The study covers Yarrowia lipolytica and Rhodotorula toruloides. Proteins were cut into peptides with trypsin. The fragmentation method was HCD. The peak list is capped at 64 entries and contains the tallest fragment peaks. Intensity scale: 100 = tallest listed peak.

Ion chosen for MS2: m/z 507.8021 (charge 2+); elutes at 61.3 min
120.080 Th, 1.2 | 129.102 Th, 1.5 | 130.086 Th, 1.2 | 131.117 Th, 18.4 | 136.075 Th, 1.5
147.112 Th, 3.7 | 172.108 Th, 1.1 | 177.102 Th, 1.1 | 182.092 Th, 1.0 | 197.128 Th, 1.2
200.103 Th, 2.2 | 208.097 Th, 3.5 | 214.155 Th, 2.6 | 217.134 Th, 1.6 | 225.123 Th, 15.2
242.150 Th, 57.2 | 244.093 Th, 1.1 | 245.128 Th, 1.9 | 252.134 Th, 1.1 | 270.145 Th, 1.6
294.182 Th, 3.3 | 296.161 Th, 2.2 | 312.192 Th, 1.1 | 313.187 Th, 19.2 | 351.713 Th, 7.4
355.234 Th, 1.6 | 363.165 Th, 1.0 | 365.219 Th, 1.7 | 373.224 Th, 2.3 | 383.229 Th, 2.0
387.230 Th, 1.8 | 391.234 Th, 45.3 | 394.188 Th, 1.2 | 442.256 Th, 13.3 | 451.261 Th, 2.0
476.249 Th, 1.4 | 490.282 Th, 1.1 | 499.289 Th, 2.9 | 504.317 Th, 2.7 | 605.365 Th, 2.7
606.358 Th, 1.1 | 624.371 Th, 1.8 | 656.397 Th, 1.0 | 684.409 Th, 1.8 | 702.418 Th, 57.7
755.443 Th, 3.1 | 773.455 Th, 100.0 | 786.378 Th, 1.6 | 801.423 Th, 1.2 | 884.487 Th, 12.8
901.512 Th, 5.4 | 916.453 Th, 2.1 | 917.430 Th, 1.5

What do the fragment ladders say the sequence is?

Neutral mass 1013.590 Da (precursor m/z 507.8021, 2+).

y ladder, read from the C-terminal end, beginning with water plus a proton (19.018):
y1 147.112: +128.094 = K
y2 294.182: +147.070 = F
y3 391.234: +97.052 = P
y4 504.317: +113.083 = L/I
y5 605.365: +101.048 = T
y6 702.418: +97.053 = P
y7 773.455: +71.037 = A
y8 901.512: +128.057 = Q
Last y -> MH+ (whole peptide): 113.08 = L/I

b ladder as read from the N-terminus, with a proton (1.007) as the base:
b2 242.150: +241.143 = possibly L/I + Q
b3 313.187: +71.037 = A
b? 624.371: +311.184 = an unassigned stretch
From the last b ion up to MH+ less water: 372.22 = an unassigned stretch

The peptide comes out as LQAPTIPFK, calculated mass 1013.591 Da. Caveat: nothing in these steps tells L from I.

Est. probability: 0.99
Fragment matches: {"y1 +K": 147.112, "y2 +F": 294.182, "y3 +P": 391.234, "y4 +I": 504.317, "y5 +T": 605.365, "y6 +P": 702.418, "y6^2": 351.713, "y7 +A": 773.455, "y7^2": 387.230, "y8 +Q": 901.512, "y8^2": 451.261, "b2 +LQ": 242.150, "b3 +A": 313.187, "b6 +PTI": 624.371, "y1-H2O": 129.102, "y1-NH3": 130.086, "y3-H2O": 373.224, "y6-H2O": 684.409, "y7-H2O": 755.443, "y8-NH3": 884.487, "y8-H2O^2": 442.256, "b2-NH3": 225.123, "b3-NH3": 296.161, "b6-H2O": 606.358, "a2": 214.155, "precursor-NH3^2": 499.289, "int(QA-CO)": 172.108, "int(QA)": 200.103, "int(PF-CO)": 217.134, "int(PF)": 245.128, "int(APT-H2O)": 252.134, "int(APT)": 270.145, "int(PTI)": 312.192, "int(APTI)": 383.229, "imm(F)": 120.080}